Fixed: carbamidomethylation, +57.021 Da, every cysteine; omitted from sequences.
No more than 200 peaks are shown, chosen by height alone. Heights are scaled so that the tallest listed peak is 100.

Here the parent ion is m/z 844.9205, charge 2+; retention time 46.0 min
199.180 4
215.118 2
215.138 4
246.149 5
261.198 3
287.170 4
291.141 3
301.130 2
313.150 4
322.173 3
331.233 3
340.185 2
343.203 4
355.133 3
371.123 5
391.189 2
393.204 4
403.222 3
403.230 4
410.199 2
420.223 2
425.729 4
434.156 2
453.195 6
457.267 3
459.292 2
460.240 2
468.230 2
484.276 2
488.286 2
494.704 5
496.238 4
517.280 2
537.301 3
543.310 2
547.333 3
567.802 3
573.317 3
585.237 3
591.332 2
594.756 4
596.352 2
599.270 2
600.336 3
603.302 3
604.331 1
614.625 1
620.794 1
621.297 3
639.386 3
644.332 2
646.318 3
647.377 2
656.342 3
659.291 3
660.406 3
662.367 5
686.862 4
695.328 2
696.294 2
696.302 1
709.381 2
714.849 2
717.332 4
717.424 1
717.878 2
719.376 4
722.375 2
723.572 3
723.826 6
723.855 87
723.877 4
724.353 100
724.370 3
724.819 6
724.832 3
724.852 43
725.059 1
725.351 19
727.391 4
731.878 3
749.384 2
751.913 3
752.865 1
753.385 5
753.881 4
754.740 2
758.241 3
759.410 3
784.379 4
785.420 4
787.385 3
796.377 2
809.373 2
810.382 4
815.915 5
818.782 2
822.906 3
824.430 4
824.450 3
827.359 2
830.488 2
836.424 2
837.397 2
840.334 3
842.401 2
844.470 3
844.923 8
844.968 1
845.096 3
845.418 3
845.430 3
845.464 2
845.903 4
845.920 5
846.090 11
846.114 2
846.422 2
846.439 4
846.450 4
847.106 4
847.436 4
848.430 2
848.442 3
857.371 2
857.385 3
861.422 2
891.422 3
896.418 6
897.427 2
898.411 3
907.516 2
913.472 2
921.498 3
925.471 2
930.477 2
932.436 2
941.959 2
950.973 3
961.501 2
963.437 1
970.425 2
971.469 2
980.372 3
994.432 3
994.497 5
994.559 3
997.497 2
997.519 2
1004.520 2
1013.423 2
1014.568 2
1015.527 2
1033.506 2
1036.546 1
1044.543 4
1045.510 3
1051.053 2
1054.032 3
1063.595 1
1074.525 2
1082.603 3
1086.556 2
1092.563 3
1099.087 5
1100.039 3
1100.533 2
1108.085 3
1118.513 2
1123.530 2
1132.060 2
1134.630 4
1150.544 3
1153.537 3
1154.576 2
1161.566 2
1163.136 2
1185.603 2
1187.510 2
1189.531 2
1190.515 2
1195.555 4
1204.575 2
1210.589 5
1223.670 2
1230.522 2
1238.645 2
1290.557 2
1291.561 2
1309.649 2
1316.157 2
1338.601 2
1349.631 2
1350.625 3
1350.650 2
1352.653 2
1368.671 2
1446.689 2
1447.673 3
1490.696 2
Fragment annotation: 331.23 [y3 +ALK]; 459.29 [y4 +Q]; 719.38 [y6 +EM]; 847.44 [y7 +Q]; 994.50 [y8 +F]; 1123.53 [y9 +E]; 1349.63 [y11 +PE]; 1446.69 [y12 +P]; 723.86 [y12++]; 340.19 [b3 +EIP]; 695.33 [b6 +PEE]; 842.40 [b7 +F]; 1230.52 [b10 +QEM]; 573.32 [y5-NH3]; 714.85 [y12-H2O++]; 322.17 [b3-H2O]; 215.14 [a2]; 724.35 [y12++ iso1]; 848.44 [y7 iso1]
Candidates, best first:
  EIPPEEFQEMQALK | fairly confident, 90%
Modified residues: none
Elemental formula: C75H117N17O25S
Calculated mass: 1687.8127 Da
Error: +8.1 ppm
Bonds covered: 8 of 13
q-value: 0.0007
Protein: Uncharacterized protein (NEF87_004051, A0ABY6HWK5)
Protein positions: 361-374
Species: Candidatus Lokiarchaeum
Stretches of unproven order: E1-I2, P4-E5, E9-M10, A12-K14

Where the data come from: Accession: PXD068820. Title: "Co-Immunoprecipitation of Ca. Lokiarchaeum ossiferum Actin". Sampled organism(s): Candidatus Lokiarchaeum ossiferum. Sample details: material: formaldehyde-crosslinked cell lysate; treatment: anti-Lokiactin antibody pull-down; extract: immunoprecipitation, on-bead digest. Proteolysis was carried out with trypsin. The instrument used was timsTOF HT.